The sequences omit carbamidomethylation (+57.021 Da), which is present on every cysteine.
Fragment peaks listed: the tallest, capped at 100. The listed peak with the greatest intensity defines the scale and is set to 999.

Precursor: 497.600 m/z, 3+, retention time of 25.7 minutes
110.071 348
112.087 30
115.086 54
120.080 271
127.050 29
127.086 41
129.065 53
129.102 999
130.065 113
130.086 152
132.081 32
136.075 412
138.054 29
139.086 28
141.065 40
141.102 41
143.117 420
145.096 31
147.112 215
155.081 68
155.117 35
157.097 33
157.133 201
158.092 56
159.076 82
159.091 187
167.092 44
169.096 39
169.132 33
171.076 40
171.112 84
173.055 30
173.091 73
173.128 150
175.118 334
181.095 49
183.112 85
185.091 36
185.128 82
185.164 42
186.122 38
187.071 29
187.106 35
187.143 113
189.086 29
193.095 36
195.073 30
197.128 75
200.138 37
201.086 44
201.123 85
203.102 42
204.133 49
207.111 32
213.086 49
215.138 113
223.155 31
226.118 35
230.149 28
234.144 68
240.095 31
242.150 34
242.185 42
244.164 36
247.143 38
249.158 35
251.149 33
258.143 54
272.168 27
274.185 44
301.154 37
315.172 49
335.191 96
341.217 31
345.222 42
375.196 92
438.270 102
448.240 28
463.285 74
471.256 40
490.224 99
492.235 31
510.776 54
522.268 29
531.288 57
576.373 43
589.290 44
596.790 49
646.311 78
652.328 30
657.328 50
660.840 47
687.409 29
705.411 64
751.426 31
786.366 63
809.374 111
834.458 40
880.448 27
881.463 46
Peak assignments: 129.10 -> y1-H2O, 130.09 -> y1-NH3, 141.10 -> b3-H2O²⁺, 143.12 -> a2, 147.11 -> y1, 159.09 -> Imm-W, 171.11 -> b2, 234.14 -> y2, 335.19 -> y3, 463.29 -> y4, 471.26 -> b5, 510.78 -> y8²⁺, 576.37 -> y5, 596.79 -> y10²⁺, 652.33 -> y11-NH3²⁺, 657.33 -> b6, 660.84 -> y11²⁺, 687.41 -> y6-H2O, 705.41 -> y6, 786.37 -> b7, 834.46 -> y7
Candidates: {"GLKGDWEELKTSK": "firm, 99%"}
Calculated monoisotopic mass: 1489.7777 Da
Explained intensity: 35%
Measured neutral mass: 1489.778 Da

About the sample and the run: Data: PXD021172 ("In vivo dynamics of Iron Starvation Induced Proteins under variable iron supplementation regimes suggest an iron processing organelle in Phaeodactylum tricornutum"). The origin of the sample is Phaeodactylum tricornutum. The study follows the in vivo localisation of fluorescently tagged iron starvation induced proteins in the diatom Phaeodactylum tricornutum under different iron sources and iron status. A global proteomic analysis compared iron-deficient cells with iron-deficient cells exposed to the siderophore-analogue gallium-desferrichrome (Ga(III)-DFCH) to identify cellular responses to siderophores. The digest was prepared with trypsin. The mass spectrometer was Q Exactive Plus.